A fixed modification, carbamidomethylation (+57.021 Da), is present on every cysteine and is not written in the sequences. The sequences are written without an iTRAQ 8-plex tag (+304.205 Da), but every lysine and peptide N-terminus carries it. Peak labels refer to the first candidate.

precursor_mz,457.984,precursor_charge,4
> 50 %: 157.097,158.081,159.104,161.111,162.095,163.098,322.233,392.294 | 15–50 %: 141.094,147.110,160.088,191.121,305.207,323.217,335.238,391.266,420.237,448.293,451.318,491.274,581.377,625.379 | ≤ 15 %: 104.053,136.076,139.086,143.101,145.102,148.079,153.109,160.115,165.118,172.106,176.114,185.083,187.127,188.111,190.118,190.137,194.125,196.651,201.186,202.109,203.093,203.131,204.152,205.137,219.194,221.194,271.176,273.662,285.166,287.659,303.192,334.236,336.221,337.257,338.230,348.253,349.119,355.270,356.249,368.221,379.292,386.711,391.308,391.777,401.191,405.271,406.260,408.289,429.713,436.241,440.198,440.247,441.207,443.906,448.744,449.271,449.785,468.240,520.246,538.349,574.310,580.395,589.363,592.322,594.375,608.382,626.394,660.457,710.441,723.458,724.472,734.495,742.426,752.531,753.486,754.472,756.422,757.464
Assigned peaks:
451.318,y1
538.349,y2
625.379,y3
386.711,y4²⁺
468.240,y5²⁺
420.237,b1
491.274,b2
592.322,b3
436.241,y5-CH4SO²⁺
574.310,b3-H2O
104.053,immonium M
136.076,immonium Y
Peptide: DATQSSYM[Oxidation]SSK (fairly confident)
Modified residues: oxidation on M8; Chemical formula: C62[13C]14H125N19[15N]2O28S; Calculated mass: 1827.9134 Da; Matched intensity: 11%; Bond coverage: 8 of 10; Protein match: Histidine kinase/HSP90-like ATPase domain-containing protein (PHATRDRAFT_55230, B7GES3); Position in protein: 599-609; Taxon: Phaeodactylum tricornutum; Measured neutral mass: 1827.907 Da

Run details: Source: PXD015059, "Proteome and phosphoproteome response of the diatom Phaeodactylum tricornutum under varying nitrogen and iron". The sample under study is from Phaeodactylum tricornutum. Sample details: material: cells. Protease used: trypsin. Tandem mass spectra were obtained on LTQ Orbitrap Velos.